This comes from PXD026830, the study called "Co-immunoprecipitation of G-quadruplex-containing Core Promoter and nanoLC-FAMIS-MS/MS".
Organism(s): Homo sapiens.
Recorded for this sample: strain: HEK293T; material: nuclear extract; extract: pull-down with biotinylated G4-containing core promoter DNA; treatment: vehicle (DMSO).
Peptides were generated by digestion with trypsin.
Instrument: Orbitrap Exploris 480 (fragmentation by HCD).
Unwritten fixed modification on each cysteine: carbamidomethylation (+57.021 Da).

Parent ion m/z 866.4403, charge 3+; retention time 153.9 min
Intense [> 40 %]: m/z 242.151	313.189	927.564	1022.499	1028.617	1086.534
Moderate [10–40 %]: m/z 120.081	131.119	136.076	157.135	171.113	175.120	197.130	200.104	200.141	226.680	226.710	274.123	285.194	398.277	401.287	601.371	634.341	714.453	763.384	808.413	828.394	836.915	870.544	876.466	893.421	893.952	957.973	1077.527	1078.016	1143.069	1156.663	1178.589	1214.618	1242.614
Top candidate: no confident match